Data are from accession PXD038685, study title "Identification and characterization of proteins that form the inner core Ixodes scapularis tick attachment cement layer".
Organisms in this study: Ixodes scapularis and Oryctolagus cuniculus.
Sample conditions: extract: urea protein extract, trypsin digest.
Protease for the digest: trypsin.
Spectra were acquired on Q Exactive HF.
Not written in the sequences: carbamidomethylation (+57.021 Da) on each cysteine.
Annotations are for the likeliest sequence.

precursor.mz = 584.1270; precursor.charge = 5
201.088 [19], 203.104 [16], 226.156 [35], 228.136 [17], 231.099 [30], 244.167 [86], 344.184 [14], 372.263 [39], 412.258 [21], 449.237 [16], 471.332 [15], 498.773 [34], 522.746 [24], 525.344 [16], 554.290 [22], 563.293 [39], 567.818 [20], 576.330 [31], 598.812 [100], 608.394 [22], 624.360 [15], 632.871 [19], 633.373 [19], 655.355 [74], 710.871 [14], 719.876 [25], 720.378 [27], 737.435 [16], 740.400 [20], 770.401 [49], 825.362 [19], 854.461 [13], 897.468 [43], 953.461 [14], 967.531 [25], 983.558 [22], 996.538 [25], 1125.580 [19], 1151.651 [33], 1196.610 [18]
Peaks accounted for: 201.088 = int AE; 203.104 = int TE-28; 226.156 = y2-18; 228.136 = int LN; 231.099 = int TE; 244.167 = y2; 344.184 = int LTE; 372.263 = y3; 412.258 = b4; 449.237 = y7^2; 471.332 = y4; 498.773 = y8^2; 525.344 = b5; 554.290 = y9-18^2; 563.293 = y9^2; 567.818 = b11-17^2; 576.330 = b11^2; 598.812 = y10^2; 608.394 = y5; 624.360 = b12-17^2; 632.871 = b12^2; 633.373 = b12^2+i; 655.355 = y11^2; 710.871 = y12-18^2; 719.876 = y12^2; 720.378 = y12^2+i; 737.435 = y6; 770.401 = y13^2; 897.468 = y7; 967.531 = y17^2; 983.558 = b9; 996.538 = y8; 1125.580 = y9; 1151.651 = b11; 1196.610 = y10
First choice: LALNLKENSPALLTELAEVCEHVKPK, 99%
Mods: only the fixed ones
Chemical formula: C129H218N34O40S
Intensity explained: 92%
Cleavages seen: 17 of 25
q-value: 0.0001
Precursor neutral mass: 2915.599 Da
Order taken from the database: L1-N4, K6-S9, P10-A11, P25-K26